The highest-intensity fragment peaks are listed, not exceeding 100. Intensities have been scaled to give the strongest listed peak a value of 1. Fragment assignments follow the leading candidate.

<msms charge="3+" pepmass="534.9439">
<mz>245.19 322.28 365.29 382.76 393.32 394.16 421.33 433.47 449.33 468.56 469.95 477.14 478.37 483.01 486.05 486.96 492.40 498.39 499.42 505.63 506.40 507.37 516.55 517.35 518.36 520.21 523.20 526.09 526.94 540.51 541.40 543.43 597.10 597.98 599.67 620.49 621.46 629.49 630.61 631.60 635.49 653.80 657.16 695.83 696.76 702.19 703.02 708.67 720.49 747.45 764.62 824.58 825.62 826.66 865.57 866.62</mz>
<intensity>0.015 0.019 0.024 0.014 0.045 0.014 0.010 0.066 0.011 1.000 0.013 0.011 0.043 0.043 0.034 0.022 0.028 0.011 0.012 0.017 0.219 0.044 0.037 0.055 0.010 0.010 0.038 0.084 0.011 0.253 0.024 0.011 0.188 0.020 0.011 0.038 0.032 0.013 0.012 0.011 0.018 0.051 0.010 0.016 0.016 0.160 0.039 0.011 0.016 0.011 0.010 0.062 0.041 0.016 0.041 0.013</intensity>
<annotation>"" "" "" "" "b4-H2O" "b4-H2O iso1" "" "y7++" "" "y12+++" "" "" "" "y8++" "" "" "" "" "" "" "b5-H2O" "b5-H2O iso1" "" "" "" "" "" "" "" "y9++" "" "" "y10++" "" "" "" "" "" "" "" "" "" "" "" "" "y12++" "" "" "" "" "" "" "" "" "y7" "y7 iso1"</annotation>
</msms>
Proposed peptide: EAPLIDVTEHGFFK - firm, 99%
Modified residues: none | Elemental formula: C75H111N17O22 | Theoretical neutral mass: 1601.8090 Da | Explained intensity: 67% | Source protein: Large ribosomal subunit protein uL15/eL18 domain-containing protein (SELMODRAFT_165371, D8QU84) | Protein positions: 96-109 | Organism: Selaginella moellendorffii

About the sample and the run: The specimen is from Selaginella moellendorffii. Sample details: run type: fraction series; material: green tissue; extract: native protein extract, size exclusion chromatography; fraction: SEC fraction 05. Proteolysis was carried out with trypsin. The spectra were recorded on Orbitrap Fusion Lumos. The fragment scans are low resolution (about ±0.5 m/z).